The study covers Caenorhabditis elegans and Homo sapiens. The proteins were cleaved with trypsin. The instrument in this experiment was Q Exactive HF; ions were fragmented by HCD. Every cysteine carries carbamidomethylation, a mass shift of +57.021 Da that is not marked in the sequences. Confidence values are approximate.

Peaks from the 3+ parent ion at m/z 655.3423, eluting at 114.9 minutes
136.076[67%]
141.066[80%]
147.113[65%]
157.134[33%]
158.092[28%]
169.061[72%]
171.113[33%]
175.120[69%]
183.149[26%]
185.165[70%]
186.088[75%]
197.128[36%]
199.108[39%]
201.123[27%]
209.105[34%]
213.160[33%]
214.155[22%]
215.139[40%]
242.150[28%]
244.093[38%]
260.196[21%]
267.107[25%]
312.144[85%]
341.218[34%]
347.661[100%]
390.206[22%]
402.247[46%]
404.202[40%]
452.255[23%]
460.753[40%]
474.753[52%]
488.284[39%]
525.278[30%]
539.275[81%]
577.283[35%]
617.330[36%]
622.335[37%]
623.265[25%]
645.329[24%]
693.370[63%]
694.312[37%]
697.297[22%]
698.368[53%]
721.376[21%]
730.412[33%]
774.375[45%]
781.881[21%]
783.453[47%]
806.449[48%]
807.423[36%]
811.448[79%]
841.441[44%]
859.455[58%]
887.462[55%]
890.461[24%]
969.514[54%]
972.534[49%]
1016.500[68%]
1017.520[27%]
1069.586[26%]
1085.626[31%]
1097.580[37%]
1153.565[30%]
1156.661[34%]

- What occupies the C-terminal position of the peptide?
  K = lysine.

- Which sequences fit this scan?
  ANPTASEHALIEIENNIK
Conf.: 99%

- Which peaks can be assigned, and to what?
  186.088 b2+ | 169.061 b2-NH3+ | 147.113 y1+ | 859.455 y7+ | 972.534 y8+ | 841.441 y15++ | 488.284 y4+ | 617.330 y5+ | 1156.661 y10+ | 730.412 y6+ | 1085.626 y9+ | 158.092 a2+ | 260.196 y2+
Apparently also in the isolation window: GRLENQLHELEQDLNR, 3+, precursor 655.34. Ions: 175.120 y1+ | 402.247 y3+ | 645.329 y5+ | 774.375 y6+ | 811.448 b7+ | 887.462 y7+ | 1016.500 y8+ | 1153.565 y9+